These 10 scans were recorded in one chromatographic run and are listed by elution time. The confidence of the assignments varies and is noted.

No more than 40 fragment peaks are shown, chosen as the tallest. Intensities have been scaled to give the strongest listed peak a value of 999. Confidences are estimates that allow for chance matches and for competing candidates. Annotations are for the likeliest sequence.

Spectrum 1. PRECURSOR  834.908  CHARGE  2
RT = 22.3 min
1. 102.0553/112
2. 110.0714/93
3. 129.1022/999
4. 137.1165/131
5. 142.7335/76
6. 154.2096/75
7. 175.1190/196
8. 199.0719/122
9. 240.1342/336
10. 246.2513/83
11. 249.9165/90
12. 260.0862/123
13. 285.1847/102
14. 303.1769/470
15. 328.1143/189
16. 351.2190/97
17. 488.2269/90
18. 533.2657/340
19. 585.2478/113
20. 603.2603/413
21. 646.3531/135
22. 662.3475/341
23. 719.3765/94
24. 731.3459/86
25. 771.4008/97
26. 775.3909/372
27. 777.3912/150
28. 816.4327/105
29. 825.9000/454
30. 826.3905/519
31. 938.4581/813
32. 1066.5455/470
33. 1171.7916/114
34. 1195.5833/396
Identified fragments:
  175.1190 y(1) +R
  303.1769 y(2) +Q
  533.2657 y(4) +TE
  646.3531 y(5) +I
  775.3909 y(6) +E
  938.4581 y(7) +Y
  1066.5455 y(8) +K
  1195.5833 y(9) +E
  662.3475 y(10) 2+ +K
  777.3912 y(12) 2+ +TE
  603.2603 b(5)
  731.3459 b(6) +K
  199.0719 b(2)-H2O
  328.1143 b(3)-H2O
  585.2478 b(5)-H2O
  825.9000 p-H2O 2+
  826.3905 p-NH3 2+
  102.0553 immonium E
Best match: DTEKEKYEITEQR
Estimated confidence: 0.99
Other possibilities: none close
Calculated mass: 1667.8002 Da
Species: Homo sapiens
Precursor neutral mass: 1667.801 Da
Order not fixed by the main ion series: T2-E3, T10-E11

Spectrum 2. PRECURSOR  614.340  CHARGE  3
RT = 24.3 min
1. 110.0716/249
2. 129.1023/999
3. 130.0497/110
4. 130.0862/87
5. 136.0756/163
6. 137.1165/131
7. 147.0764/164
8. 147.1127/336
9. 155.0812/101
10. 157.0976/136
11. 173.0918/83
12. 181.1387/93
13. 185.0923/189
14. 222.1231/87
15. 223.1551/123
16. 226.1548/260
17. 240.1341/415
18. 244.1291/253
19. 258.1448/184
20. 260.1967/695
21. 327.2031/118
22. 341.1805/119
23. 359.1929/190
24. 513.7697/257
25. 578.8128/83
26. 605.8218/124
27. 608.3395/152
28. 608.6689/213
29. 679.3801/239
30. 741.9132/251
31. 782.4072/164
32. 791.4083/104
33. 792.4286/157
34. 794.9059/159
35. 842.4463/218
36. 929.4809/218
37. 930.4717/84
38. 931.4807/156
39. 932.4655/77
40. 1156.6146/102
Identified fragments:
  147.1127 y(1) +K
  260.1967 y(2) +I
  931.4807 y(9)
  1156.6146 y(11) +PK
  578.8128 y(11) 2+
  741.9132 y(14) 2+ +PKT
  792.4286 y(15) 2+ +T
  258.1448 b(2) +EK
  359.1929 b(3) +T
  791.4083 b(15) 2+
  129.1023 y(1)-H2O
  130.0862 y(1)-NH3
  240.1341 b(2)-H2O
  341.1805 b(3)-H2O
  782.4072 b(15)-H2O 2+
  608.3395 p-H2O 3+
  608.6689 p-NH3 3+
  155.0812 int(GP)
  157.0976 int(PS-CO)
  185.0923 int(PS)
  226.1548 int(PK)
  327.2031 int(KTP)
Best match: EKTPKTPKGPSSVEDIK
Estimated confidence: 0.90
Other possibilities: none close
Calculated mass: 1839.9942 Da
Species: Homo sapiens
Precursor neutral mass: 1839.998 Da
Order not fixed by the main ion series: E1-K2, P4-T6, P7-K8, G9-D15

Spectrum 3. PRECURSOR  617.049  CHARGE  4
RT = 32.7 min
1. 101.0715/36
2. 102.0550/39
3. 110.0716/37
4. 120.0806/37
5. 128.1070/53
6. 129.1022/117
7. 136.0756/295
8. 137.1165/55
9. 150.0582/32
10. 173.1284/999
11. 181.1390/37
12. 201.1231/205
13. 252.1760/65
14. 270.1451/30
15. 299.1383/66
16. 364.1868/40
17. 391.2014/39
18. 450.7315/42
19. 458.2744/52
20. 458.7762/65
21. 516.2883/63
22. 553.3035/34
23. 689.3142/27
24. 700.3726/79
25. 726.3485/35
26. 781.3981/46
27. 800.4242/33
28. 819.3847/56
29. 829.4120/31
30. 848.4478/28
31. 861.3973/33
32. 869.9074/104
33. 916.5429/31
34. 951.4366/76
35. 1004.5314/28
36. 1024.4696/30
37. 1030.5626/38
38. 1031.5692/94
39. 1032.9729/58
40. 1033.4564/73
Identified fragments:
  781.3981 y(7)
  391.2014 y(7) 2+
  1024.4696 y(9) +QD
  726.3485 y(13) 2+
  819.3847 y(15) 2+ +GE
  869.9074 y(16) 2+ +T
  951.4366 y(17) 2+ +Y
  1032.9729 y(18) 2+ +Y
  201.1231 b(2) +SI
  861.3973 y(16)-NH3 2+
  270.1451 b(3)-H2O
  173.1284 a(2)
  364.1868 int(SLY)
  101.0715 immonium Q
  102.0550 immonium E
  136.0756 immonium Y
Best match: SISLYYTGEKGQNQDYRGGKNS
Estimated confidence: 0.90
Other possibilities: none close
Calculated mass: 2464.1619 Da
Species: Homo sapiens
Precursor neutral mass: 2464.167 Da
Order not fixed by the main ion series: S1-I2, S3-L4, G8-E9, K10-N13, Q14-D15, Y16-S22

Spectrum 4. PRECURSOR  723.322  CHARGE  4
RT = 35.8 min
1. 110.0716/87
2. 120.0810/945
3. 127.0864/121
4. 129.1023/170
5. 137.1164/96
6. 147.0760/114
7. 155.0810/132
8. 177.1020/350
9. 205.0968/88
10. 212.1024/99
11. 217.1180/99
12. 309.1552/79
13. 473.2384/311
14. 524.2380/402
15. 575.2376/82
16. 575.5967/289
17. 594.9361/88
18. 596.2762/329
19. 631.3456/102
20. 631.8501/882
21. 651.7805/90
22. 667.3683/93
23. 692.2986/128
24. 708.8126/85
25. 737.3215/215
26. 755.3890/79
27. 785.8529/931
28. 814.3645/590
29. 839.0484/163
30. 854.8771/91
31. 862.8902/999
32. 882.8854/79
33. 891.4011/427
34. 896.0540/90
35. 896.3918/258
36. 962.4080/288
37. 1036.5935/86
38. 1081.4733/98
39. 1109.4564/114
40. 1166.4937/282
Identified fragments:
  596.2762 y(6)
  708.8126 y(14) 2+
  737.3215 y(15) 2+ +G
  785.8529 y(16) 2+ +P
  524.2380 y(16) 3+
  814.3645 y(17) 2+ +G
  862.8902 y(18) 2+ +P
  575.5967 y(18) 3+
  891.4011 y(19) 2+ +G
  896.0540 y(29) 3+
  205.0968 b(2) +GF
  962.4080 b(11)
  1166.4937 b(13) +FG
  882.8854 y(19)-NH3 2+
  575.2376 b(13)-NH3 2+
  651.7805 b(15)-H2O 2+
  1081.4733 b(24)-H2O 2+
  177.1020 a(2)
  127.0864 int(GP-CO)
  155.0810 int(GP)
  212.1024 int(GPG)
  309.1552 int(GPGP)
  120.0810 immonium F
  896.3918 y(29) 3+ M+1
Best match: GFGDSRGGGGNFGPGPGSNFRGGSDGYGSGR
Estimated confidence: 0.90
Other possibilities: none close
Calculated mass: 2889.2563 Da
Species: Homo sapiens
Precursor neutral mass: 2889.259 Da
Order not fixed by the main ion series: G1-F2, G3-N11, S18-D25, G26-R31

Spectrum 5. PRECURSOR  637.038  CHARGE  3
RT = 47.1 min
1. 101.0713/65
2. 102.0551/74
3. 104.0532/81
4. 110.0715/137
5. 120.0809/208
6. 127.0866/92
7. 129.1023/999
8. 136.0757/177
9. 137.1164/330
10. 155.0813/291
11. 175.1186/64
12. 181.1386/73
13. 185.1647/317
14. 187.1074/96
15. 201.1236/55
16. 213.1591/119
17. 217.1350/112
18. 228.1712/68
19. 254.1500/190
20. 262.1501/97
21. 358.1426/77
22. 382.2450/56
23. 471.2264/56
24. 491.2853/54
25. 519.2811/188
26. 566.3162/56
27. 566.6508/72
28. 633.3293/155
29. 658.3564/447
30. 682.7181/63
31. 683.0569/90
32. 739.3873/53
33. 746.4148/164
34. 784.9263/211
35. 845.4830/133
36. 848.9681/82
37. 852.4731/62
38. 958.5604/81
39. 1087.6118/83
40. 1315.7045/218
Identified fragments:
  175.1186 y(1) +R
  262.1501 y(2) +S
  633.3293 y(5) +NKE
  746.4148 y(6) +L
  845.4830 y(7) +V
  958.5604 y(8) +I
  1087.6118 y(9) +E
  1315.7045 y(11) +PM
  658.3564 y(11) 2+
  784.9263 y(14) 2+ +PGV
  848.9681 y(15) 2+ +K
  566.3162 y(15) 3+
  213.1591 b(2) +IV
  185.1647 a(2)
  127.0866 int(PG-CO)
  155.0813 int(PG)
  228.1712 int(VK)
  254.1500 int(PGV)
  358.1426 int(PME)
  382.2450 int(VKPG)
  471.2264 int(PMEI)
  102.0551 immonium E
  104.0532 immonium M
  566.6508 y(15) 3+ M+1
Best match: IVKPGVPMEIVLNKESR
Estimated confidence: 0.99
Other possibilities: none close
Calculated mass: 1908.0867 Da
Species: Homo sapiens
Precursor neutral mass: 1908.092 Da
Order not fixed by the main ion series: I1-V2, P4-V6, P7-M8, N13-E15

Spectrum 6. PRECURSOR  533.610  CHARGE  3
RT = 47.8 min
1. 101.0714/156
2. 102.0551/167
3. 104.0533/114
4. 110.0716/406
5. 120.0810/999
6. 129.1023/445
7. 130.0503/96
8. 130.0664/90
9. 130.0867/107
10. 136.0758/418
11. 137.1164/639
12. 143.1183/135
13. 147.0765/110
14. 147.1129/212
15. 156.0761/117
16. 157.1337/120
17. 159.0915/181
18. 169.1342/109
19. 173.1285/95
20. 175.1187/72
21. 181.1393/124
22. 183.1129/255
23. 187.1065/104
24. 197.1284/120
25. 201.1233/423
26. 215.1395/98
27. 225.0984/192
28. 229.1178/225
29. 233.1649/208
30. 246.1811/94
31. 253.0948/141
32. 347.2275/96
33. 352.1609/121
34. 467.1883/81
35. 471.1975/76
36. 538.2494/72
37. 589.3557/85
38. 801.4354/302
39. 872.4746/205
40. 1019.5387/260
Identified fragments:
  147.1129 y(1) +K
  246.1811 y(2) +V
  347.2275 y(3) +T
  589.3557 y(5) +EL
  801.4354 y(7) +PD
  872.4746 y(8) +A
  1019.5387 y(9) +F
  229.1178 b(2) +LD
  129.1023 y(1)-H2O
  130.0867 y(1)-NH3
  201.1233 a(2)
  197.1284 int(LT-H2O)
  215.1395 int(LT)
  225.0984 int(N[+0.9840]H-CO)
  253.0948 int(N[+0.9840]H)
  352.1609 int(VN[+0.9840]H)
  467.1883 int(DVN[+0.9840]H)
  471.1975 int(N[+0.9840]HFA)
  102.0551 immonium E
  110.0716 immonium H
  120.0810 immonium F
Best match: LDVN[+0.9840]HFAPDELTVK
Estimated confidence: 0.80
Other possibilities: LDVNHFAPDELTVK selected as M+1 (prob. 0.20)
Either deamidation, or the instrument picked a heavier isotope.
Species: Homo sapiens
Precursor neutral mass: 1597.808 Da

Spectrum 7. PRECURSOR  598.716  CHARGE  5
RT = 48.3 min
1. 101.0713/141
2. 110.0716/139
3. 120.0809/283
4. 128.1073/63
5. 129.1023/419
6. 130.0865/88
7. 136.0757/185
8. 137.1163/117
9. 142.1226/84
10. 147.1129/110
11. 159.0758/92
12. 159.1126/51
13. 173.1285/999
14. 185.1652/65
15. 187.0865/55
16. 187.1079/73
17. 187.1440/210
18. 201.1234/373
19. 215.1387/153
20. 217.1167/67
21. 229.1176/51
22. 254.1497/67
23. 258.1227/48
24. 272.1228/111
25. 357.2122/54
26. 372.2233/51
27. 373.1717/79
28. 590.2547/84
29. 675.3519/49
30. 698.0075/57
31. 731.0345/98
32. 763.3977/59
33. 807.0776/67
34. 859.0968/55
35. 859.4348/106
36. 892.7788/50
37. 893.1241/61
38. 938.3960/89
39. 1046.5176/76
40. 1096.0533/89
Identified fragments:
  147.1129 y(1) +K
  1046.5176 y(17) 2+
  698.0075 y(17) 3+
  1096.0533 y(18) 2+ +V
  731.0345 y(18) 3+
  807.0776 y(20) 3+ +DI
  859.0968 y(22) 3+ +GV
  892.7788 y(23) 3+ +T
  201.1234 b(2) +TV
  129.1023 y(1)-H2O
  130.0865 y(1)-NH3
  173.1285 a(2)
  159.0758 int(TG)
  187.1440 int(IT-CO)
  215.1387 int(IT)
  229.1176 int(DI)
  272.1228 int(GVD)
  373.1717 int(TGVD)
  101.0713 immonium Q
  110.0716 immonium H
  120.0809 immonium F
  136.0757 immonium Y
  859.4348 y(22) 3+ M+1
Best match: TVITGVDIVMNHHLQETSFTKEAYKK
Estimated confidence: 0.90
Other possibilities: none close
Calculated mass: 2988.5379 Da
Species: Homo sapiens
Precursor neutral mass: 2988.544 Da
Order not fixed by the main ion series: T1-V2, G5-V6, D7-I8, M10-K25

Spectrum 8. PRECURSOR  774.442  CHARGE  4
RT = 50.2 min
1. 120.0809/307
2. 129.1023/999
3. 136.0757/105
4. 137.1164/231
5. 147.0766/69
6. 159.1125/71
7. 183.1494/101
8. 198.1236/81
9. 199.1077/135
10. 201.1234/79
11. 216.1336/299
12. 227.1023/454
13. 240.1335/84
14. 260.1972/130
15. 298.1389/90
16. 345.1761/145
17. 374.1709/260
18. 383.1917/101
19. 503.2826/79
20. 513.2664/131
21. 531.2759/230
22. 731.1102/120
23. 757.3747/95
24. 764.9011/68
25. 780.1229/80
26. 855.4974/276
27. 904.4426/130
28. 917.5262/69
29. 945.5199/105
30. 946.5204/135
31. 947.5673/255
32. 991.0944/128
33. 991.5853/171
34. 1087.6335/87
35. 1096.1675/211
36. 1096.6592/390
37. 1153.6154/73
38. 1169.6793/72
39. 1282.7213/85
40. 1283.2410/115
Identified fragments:
  260.1972 y(2) +KL
  1087.6335 y(9)
  947.5673 y(16) 2+
  991.0944 y(17) 2+ +S
  1096.1675 y(19) 2+ +PL
  731.1102 y(19) 3+
  1169.6793 y(20) 2+ +F
  780.1229 y(20) 3+
  1282.7213 y(22) 2+ +PE
  855.4974 y(22) 3+
  917.5262 y(24) 3+ +SV
  216.1336 b(2) +SK
  345.1761 b(3) +E
  531.2759 b(5) +SV
  757.3747 b(7) +PE
  904.4426 b(8) +F
  198.1236 b(2)-H2O
  199.1077 b(2)-NH3
  513.2664 b(5)-H2O
  503.2826 a(5)
  201.1234 int(LS)
  227.1023 int(PE)
  374.1709 int(PEF)
  120.0809 immonium F
Best match: SKESVPEFPLSPPKKKDLSLEEIQKKL
Estimated confidence: 0.90
Other possibilities: none close
Calculated mass: 3093.7326 Da
Species: Homo sapiens
Precursor neutral mass: 3093.739 Da
Order not fixed by the main ion series: S1-K2, S4-V5, P6-E7, P9-L10, P12-L18, S19-K25, K26-L27

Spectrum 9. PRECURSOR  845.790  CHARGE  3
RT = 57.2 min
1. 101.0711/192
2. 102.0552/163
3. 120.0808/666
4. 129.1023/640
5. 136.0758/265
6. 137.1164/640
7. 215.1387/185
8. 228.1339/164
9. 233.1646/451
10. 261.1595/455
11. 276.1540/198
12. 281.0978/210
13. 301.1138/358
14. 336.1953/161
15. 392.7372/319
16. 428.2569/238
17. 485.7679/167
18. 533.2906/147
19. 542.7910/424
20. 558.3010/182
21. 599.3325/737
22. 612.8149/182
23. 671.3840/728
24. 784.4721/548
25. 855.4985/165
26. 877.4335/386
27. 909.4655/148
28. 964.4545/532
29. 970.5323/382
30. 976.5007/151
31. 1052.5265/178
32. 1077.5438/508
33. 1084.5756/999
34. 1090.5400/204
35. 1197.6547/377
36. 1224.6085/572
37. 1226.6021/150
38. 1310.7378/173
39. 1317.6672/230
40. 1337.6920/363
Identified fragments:
  276.1540 y(2) +KE
  533.2906 y(4) +KE
  877.4335 y(7) +DQT
  964.4545 y(8) +S
  1077.5438 y(9) +L
  1224.6085 y(10) +F
  612.8149 y(10) 2+
  1337.6920 y(11) +I
  558.3010 b(5)
  671.3840 b(6) +I
  336.1953 b(6) 2+
  784.4721 b(7) +I
  392.7372 b(7) 2+
  855.4985 b(8) +A
  428.2569 b(8) 2+
  970.5323 b(9) +D
  485.7679 b(9) 2+
  1084.5756 b(10) +N
  542.7910 b(10) 2+
  1197.6547 b(11) +I
  599.3325 b(11) 2+
  1310.7378 b(12) +I
  215.1387 int(TI)
  228.1339 int(NI)
  233.1646 int(IF-CO)
  261.1595 int(IF)
  301.1138 int(ADN)
  101.0711 immonium Q
  102.0552 immonium E
  120.0808 immonium F
Best match: RQATTIIADNIIFLSDQTKEKE selected as M+1
Estimated confidence: 0.90
Other possibilities: none close
Calculated mass: 2533.3388 Da
Species: Homo sapiens
Precursor neutral mass: 2534.348 Da (M+1 peak)
Order not fixed by the main ion series: R1-T5, D16-T18, K19-E20, K21-E22

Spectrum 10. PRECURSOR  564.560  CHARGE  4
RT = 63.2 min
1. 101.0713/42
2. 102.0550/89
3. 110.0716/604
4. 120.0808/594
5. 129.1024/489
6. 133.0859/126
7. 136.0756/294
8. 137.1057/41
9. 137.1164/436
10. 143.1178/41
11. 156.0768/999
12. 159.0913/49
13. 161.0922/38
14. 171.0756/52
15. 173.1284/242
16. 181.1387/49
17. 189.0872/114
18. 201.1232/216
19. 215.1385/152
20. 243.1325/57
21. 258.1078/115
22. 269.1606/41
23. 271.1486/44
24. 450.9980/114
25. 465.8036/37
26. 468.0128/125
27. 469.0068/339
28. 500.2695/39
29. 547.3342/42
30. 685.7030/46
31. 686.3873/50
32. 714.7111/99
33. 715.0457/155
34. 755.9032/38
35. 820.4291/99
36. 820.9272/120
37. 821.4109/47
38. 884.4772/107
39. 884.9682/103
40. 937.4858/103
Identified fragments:
  156.0768 y(1) +H
  269.1606 y(2) +I
  755.9032 y(12) 2+
  820.4291 y(13) 2+ +E
  884.4772 y(14) 2+ +K
  685.7030 y(17) 3+ +TSV
  714.7111 y(18) 3+ +S
  201.1232 b(2) +IS
  173.1284 a(2)
  161.0922 int(ST-CO)
  171.0756 int(ST-H2O)
  189.0872 int(ST)
  215.1385 int(EL-CO)
  243.1325 int(EL)
  271.1486 int(RN)
  500.2695 int(KELE)
  101.0713 immonium Q
  102.0550 immonium E
  110.0716 immonium H
  120.0808 immonium F
  715.0457 y(18) 3+ M+1
  820.9272 y(13) 2+ M+1
Best match: ISTSVKELENFRNLLQNIH
Estimated confidence: 0.90
Other possibilities: none close
Calculated mass: 2254.2070 Da
Species: Homo sapiens
Precursor neutral mass: 2254.211 Da
Order not fixed by the main ion series: T3-V5, L8-N17

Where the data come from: The sample is from Homo sapiens. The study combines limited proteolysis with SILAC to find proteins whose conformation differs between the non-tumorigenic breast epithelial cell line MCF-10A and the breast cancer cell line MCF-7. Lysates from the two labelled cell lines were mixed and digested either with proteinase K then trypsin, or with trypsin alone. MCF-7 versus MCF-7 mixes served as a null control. SILAC-labelled cell lysates mixed, limited proteolysis with proteinase K followed by trypsin (double digestion) or trypsin only (single digestion); bottom-up LC-MS/MS on a Q Exactive, three technical injections per biological replicate. Experimental condition: strain: MCF-7; material: cell lysate; method: SILAC, Q Exactive; silac pair: MCF-7 vs MCF-7 control. Fragmentation mode: HCD.